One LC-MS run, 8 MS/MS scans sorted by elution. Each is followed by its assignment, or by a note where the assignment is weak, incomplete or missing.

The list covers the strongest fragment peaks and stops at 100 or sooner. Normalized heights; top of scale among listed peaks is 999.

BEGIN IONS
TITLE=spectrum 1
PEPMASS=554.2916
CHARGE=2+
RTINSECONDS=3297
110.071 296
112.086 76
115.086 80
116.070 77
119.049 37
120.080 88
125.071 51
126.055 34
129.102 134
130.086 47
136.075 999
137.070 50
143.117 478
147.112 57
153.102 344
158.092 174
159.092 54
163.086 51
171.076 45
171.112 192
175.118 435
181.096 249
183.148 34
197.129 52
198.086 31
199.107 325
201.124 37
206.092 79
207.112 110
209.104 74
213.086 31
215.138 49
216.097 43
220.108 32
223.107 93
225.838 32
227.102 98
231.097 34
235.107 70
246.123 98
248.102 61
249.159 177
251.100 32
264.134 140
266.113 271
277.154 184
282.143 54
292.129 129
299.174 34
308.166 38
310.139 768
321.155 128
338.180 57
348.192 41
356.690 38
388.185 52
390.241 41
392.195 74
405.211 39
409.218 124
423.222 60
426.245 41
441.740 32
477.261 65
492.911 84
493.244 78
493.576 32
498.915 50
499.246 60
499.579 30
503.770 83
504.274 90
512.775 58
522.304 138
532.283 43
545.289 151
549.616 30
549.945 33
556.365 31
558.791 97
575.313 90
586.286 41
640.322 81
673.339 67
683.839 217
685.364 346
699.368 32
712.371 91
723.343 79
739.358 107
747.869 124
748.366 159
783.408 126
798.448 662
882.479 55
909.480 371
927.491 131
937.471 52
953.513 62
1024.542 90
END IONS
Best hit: T(-18.01)PEIYLAYR
Reliability: very likely
Precursor mass error: -6.7 ppm
Bond coverage: 8 of 8
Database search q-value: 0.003
Neutral mass: 1106.569 Da
Fragment ions: [(112.09, "imm(R-NH3)"), (136.08, "imm(Y)"), (153.10, "a2"), (158.09, "y1-NH3"), (163.09, "b2-H2O"), (175.12, "y1"), (181.10, "b2"), (199.11, "PE-CO internal"), (207.11, "AY-CO internal"), (227.10, "PE internal"), (235.11, "AY internal"), (249.16, "IY-CO internal"), (277.15, "IY internal"), (282.14, "a3"), (292.13, "b3-H2O"), (310.14, "b3"), (321.16, "y2-NH3"), (338.18, "y2"), (348.19, "YLA internal"), (390.24, "IYL internal"), (392.20, "y3-NH3"), (405.21, "b4-H2O"), (409.22, "y3"), (423.22, "b4"), (503.77, "y8-H2O^2"), (504.27, "y8-H2O^2 13C"), (512.78, "y8^2"), (522.30, "y4"), (545.29, "p-H2O^2"), (586.29, "b5"), (685.36, "y5"), (699.37, "b6"), (798.45, "y6"), (909.48, "y7-H2O"), (927.49, "y7"), (1024.54, "y8")]

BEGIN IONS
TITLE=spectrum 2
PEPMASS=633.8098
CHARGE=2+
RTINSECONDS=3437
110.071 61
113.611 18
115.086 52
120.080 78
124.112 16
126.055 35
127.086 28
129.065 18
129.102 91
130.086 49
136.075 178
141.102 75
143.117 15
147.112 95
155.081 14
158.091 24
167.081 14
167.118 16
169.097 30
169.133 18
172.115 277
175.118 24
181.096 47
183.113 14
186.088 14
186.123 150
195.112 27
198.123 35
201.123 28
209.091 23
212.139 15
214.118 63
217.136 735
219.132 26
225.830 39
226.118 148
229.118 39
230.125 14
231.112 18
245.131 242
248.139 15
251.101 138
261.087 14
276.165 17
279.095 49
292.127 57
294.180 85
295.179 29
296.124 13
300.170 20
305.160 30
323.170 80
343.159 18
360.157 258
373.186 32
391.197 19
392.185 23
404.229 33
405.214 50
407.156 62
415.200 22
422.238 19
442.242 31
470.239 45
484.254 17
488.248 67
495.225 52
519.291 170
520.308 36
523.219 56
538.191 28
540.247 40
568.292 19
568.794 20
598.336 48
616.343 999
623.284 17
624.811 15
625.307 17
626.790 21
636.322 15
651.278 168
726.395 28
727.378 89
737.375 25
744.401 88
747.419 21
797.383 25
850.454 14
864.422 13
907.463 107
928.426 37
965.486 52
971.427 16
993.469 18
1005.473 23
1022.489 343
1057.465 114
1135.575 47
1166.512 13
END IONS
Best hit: MLDYQPPQFK
Reliability: near certain
Precursor mass error: -5.0 ppm
Bond coverage: 9 of 9
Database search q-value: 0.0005
Neutral mass: 1265.605 Da
Fragment ions: [(120.08, "imm(F)"), (129.10, "y1-H2O"), (130.09, "y1-NH3"), (136.08, "imm(Y)"), (147.11, "y1"), (167.12, "PP-CO internal"), (195.11, "PP internal"), (198.12, "QP-CO internal"), (201.12, "LD-CO internal"), (217.14, "a2"), (226.12, "QP internal"), (229.12, "LD internal"), (245.13, "b2"), (251.10, "DY-CO internal"), (279.10, "DY internal"), (292.13, "YQ internal"), (294.18, "y2"), (323.17, "QPP internal"), (360.16, "b3"), (373.19, "PQF internal"), (404.23, "y3-H2O"), (405.21, "y3-NH3"), (407.16, "DYQ internal"), (422.24, "y3"), (470.24, "PPQF internal"), (495.23, "a4"), (519.29, "y4"), (523.22, "b4"), (568.29, "y9^2"), (568.79, "y9^2 13C"), (616.34, "y5"), (623.28, "a5"), (624.81, "p-H2O^2"), (625.31, "p-H2O^2 13C"), (651.28, "b5"), (727.38, "y6-NH3"), (744.40, "y6"), (907.46, "y7"), (1022.49, "y8"), (1135.58, "y9")]

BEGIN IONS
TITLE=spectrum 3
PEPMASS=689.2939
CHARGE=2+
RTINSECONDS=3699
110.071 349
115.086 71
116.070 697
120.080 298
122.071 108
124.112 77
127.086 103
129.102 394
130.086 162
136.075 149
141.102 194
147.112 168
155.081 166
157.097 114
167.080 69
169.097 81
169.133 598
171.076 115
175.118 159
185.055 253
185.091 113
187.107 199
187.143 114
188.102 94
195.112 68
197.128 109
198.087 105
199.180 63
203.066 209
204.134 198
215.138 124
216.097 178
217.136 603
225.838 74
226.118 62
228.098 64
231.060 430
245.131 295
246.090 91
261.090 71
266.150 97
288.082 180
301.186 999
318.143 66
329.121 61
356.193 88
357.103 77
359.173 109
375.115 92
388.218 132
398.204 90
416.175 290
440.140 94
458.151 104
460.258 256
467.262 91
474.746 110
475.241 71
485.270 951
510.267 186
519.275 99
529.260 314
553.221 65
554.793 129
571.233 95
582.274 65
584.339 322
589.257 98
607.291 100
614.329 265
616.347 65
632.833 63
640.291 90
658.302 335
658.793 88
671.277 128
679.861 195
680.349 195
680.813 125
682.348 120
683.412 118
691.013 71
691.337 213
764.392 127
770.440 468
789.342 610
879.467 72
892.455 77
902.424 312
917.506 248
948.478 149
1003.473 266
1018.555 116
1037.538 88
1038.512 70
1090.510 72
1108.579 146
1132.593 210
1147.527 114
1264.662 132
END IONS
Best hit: DDGSTLMEIDGD(-18.01)K
Reliability: likely
Other candidates: DDGSTLMEID(-18.01)GDK (long shot)
Neutral mass: 1376.573 Da
Fragment ions for the leading candidate: [(129.10, "y1-H2O"), (130.09, "y1-NH3"), (147.11, "y1"), (203.07, "a2"), (226.12, "y2-H2O"), (231.06, "b2"), (288.08, "b3"), (357.10, "b4-H2O"), (375.12, "b4"), (416.18, "y4"), (458.15, "b5-H2O"), (529.26, "y5"), (571.23, "b6-H2O"), (640.29, "y6-H2O"), (658.30, "y6"), (789.34, "y7"), (902.42, "y8"), (1003.47, "y9"), (1090.51, "y10"), (1147.53, "y11")]

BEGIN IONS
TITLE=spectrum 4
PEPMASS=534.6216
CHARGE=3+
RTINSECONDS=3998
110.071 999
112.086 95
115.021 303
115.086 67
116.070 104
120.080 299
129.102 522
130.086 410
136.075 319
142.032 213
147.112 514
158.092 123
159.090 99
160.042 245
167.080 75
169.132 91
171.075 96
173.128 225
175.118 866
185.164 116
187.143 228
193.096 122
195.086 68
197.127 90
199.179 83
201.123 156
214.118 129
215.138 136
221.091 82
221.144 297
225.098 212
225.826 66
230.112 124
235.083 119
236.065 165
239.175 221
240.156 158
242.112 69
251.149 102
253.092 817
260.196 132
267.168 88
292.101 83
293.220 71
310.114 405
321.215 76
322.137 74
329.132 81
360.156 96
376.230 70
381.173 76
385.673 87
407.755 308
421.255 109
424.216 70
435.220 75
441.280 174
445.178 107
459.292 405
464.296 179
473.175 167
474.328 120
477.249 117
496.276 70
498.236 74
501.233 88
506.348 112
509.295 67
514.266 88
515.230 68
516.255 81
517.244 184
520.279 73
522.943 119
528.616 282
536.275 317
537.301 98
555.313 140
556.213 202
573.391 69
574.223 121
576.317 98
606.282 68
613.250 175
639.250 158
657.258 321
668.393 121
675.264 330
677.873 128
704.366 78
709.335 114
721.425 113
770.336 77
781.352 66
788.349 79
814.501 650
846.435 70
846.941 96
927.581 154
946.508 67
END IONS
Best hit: DHGYTTLAT(-18.01)SVTLLK
Reliability: toss-up
Other candidates: DHGYTTLATS(-18.01)VTLLK (toss-up)
Neutral mass: 1600.843 Da
Fragment ions for the leading candidate: [(110.07, "imm(H)"), (129.10, "y1-H2O"), (130.09, "y1-NH3"), (136.08, "imm(Y)"), (147.11, "y1"), (171.08, "T(-18.01)S internal"), (173.13, "VT-CO internal"), (187.14, "y3^2"), (193.10, "GY-CO internal"), (195.09, "HG internal"), (197.13, "TL-H2O internal"), (201.12, "VT internal"), (215.14, "TL internal"), (221.09, "GY internal"), (225.10, "a2"), (235.08, "b2-H2O"), (242.11, "AT(-18.01)S internal"), (253.09, "b2"), (260.20, "y2"), (292.10, "b3-H2O"), (310.11, "b3"), (322.14, "GYT internal"), (329.13, "b6-H2O^2"), (385.67, "b7-H2O^2"), (407.76, "y8^2"), (445.18, "a4"), (464.30, "y9^2"), (473.18, "b4"), (474.33, "y4"), (496.28, "y14^3"), (515.23, "b10^2"), (528.62, "p-H2O^3"), (556.21, "b5-H2O"), (573.39, "y5"), (574.22, "b5"), (606.28, "b12-H2O^2"), (657.26, "b6-H2O"), (675.26, "b6"), (770.34, "b7-H2O"), (788.35, "b7"), (814.50, "y8"), (927.58, "y9")]

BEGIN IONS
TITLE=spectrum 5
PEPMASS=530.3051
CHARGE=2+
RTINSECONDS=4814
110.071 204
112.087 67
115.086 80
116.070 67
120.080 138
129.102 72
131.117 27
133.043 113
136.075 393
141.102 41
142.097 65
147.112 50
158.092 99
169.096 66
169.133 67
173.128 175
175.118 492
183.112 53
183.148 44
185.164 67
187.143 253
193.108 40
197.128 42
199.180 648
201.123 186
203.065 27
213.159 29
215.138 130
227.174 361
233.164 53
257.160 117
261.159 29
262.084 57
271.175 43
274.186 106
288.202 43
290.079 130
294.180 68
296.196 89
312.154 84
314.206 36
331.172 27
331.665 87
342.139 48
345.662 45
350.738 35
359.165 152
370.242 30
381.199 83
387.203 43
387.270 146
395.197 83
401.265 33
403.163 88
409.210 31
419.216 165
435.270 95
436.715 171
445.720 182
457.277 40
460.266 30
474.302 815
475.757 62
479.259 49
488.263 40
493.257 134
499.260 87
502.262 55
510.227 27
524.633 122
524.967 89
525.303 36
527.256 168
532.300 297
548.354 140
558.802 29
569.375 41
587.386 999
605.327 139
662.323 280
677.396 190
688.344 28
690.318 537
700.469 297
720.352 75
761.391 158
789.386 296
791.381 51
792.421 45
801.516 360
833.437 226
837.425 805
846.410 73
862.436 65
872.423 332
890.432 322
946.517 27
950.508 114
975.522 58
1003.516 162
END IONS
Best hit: LLLDPVDFK
Reliability: very likely
Precursor mass error: -5.2 ppm
Bond coverage: 7 of 8
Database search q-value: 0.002
Neutral mass: 1058.596 Da
Fragment ions: [(120.08, "imm(F)"), (129.10, "y1-H2O"), (147.11, "y1"), (199.18, "a2"), (227.17, "b2"), (294.18, "y2"), (409.21, "y3"), (605.33, "y5"), (720.35, "y6"), (833.44, "y7"), (946.52, "y8")]

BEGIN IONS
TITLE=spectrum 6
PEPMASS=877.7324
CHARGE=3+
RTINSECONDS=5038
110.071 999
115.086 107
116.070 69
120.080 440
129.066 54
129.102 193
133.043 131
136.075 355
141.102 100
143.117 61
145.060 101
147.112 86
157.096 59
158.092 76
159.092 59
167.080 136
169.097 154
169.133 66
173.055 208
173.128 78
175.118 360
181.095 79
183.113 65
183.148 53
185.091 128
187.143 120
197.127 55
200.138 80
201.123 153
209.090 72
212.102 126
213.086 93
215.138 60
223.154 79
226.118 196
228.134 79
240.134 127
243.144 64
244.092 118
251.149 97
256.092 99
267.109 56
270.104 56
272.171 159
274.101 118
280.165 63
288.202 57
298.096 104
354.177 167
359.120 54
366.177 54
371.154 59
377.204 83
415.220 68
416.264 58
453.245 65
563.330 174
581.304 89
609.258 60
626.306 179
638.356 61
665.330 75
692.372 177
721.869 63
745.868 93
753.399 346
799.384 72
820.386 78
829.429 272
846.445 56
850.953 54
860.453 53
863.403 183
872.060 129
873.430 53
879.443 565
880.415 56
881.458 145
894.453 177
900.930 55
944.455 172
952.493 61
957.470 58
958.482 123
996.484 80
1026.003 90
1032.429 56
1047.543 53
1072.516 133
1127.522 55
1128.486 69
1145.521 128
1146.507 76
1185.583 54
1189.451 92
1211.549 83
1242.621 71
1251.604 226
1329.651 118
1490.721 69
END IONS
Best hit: (+43.01)-ETFC(+57.02)HLDQDISGLQDHEFQIR
Reliability: very likely
Precursor mass error: -2.5 ppm
Bond coverage: 16 of 20
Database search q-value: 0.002
Neutral mass: 2630.175 Da
Fragment ions: [(110.07, "imm(H)"), (120.08, "imm(F)"), (133.04, "imm(C(cam))"), (145.06, "a1"), (158.09, "y1-NH3"), (173.06, "b1"), (175.12, "y1"), (256.09, "b2-H2O"), (274.10, "b2"), (288.20, "y2"), (359.12, "DQD internal"), (366.18, "HLD internal"), (415.22, "y6^2"), (416.26, "y3"), (563.33, "y4"), (665.33, "y11^2"), (692.37, "y5"), (721.87, "y12^2"), (820.39, "y20^3"), (829.43, "y6"), (872.06, "p-NH3^3"), (900.93, "y15^2"), (944.46, "y7"), (957.47, "y16^2"), (1026.00, "y17^2"), (1072.52, "y8"), (1189.45, "b9"), (1242.62, "y10"), (1329.65, "y11")]

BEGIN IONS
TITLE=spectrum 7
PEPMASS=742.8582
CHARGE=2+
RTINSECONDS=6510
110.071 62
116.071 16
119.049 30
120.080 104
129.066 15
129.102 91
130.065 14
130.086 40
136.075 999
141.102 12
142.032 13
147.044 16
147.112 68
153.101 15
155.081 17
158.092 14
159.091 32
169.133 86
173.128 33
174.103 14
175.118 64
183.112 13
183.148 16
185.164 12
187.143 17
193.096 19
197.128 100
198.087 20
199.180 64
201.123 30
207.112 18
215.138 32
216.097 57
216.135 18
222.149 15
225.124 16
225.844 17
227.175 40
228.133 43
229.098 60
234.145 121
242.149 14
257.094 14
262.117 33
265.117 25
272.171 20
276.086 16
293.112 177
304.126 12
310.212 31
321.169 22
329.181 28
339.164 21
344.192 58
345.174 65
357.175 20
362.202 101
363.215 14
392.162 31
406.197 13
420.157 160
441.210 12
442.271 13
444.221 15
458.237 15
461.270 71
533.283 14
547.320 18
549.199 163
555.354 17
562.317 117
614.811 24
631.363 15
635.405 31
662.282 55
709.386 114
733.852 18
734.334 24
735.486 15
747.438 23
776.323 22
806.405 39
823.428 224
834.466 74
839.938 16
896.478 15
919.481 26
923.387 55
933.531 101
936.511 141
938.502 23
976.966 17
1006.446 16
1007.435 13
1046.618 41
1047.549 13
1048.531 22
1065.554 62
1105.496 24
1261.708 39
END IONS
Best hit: C(+39.99)LYELNFTVQSK
Reliability: likely
Neutral mass: 1483.702 Da
Fragment ions: [(120.08, "imm(F)"), (129.10, "y1-H2O"), (130.09, "y1-NH3"), (136.08, "imm(Y)"), (147.11, "y1"), (173.13, "TV-CO internal"), (183.11, "TV-H2O internal"), (198.09, "QS-H2O internal"), (201.12, "TV internal"), (216.10, "QS internal"), (216.14, "y2-H2O"), (228.13, "LN internal"), (229.10, "a2"), (234.15, "y2"), (257.09, "b2"), (262.12, "NF internal"), (265.12, "YE-CO internal"), (293.11, "YE internal"), (329.18, "TVQ internal"), (339.16, "ELN-H2O internal"), (344.19, "y3-H2O"), (345.17, "y3-NH3"), (357.18, "ELN internal"), (362.20, "y3"), (392.16, "a3"), (406.20, "LYE internal"), (420.16, "b3"), (461.27, "y4"), (533.28, "y9^2"), (549.20, "b4"), (562.32, "y5"), (614.81, "y10^2"), (662.28, "b5"), (709.39, "y6"), (733.85, "p-H2O^2"), (776.32, "b6"), (806.41, "y7-NH3"), (823.43, "y7"), (919.48, "y8-NH3"), (923.39, "b7"), (936.51, "y8"), (1047.55, "y9-H2O"), (1048.53, "y9-NH3"), (1065.55, "y9"), (1105.50, "b9-H2O")]

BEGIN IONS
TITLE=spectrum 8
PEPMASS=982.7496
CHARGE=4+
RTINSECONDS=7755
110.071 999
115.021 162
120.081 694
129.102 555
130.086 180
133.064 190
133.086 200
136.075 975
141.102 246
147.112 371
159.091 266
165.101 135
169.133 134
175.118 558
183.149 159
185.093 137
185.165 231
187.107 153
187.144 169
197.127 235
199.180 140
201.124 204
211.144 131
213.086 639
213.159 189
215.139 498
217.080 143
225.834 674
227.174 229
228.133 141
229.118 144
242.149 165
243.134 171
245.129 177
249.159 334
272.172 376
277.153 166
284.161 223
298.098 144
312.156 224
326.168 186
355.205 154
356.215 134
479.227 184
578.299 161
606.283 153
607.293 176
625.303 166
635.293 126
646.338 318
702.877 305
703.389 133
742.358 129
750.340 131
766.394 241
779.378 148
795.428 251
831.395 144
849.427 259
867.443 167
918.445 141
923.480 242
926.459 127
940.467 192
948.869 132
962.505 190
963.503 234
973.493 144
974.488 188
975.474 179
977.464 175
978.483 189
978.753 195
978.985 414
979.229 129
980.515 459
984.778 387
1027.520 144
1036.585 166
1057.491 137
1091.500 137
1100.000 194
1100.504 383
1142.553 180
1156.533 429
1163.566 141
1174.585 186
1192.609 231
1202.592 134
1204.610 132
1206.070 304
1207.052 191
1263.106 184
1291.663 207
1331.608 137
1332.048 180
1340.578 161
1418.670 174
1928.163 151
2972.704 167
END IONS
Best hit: EIIC(+57.02)HLTLPDVLLVISTLEVLYMLTEM(+15.99)GDVAC(+57.02)TK + a sodium ion in place of a proton (+21.982 Da) (site open)
Reliability: long shot
Other candidates: EIIC(+57.02)HLTLPDVLLVISTLEVLYM(+15.99)LTEMGDVAC(+57.02)TK plus a sodium ion in place of a proton (+21.982 Da), site not determined (long shot)
Neutral mass: 3926.969 Da
Fragment ions for the leading candidate: [(110.07, "imm(H)"), (129.10, "y1-H2O"), (130.09, "y1-NH3"), (136.08, "imm(Y)"), (147.11, "y1"), (215.14, "a2"), (243.13, "b2"), (312.16, "PDV internal"), (326.17, "LPD internal"), (356.22, "b3"), (479.23, "y4"), (578.30, "y5"), (635.29, "b5-H2O"), (646.34, "b11^2"), (702.88, "b12^2"), (750.34, "y7"), (766.39, "b6"), (849.43, "b7-H2O"), (867.44, "b7"), (962.51, "b8-H2O"), (978.48, "p-NH3^4"), (980.52, "b8"), (1091.50, "y19-NH3^2"), (1100.00, "y19^2"), (1100.50, "y19^2 13C"), (1156.53, "y20^2"), (1174.59, "b10-H2O"), (1192.61, "b10"), (1206.07, "y21^2"), (1291.66, "b11")]

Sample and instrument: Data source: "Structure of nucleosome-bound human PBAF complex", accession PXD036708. Sample origin: Homo sapiens. Experimental condition: strain: Expi293F; material: purified recombinant PBAF complex bound to acetylated nucleosome; treatment: DSS cross-linking with ADP-BeF3. enzyme=trypsin. Run on Q Exactive, fragmented with HCD.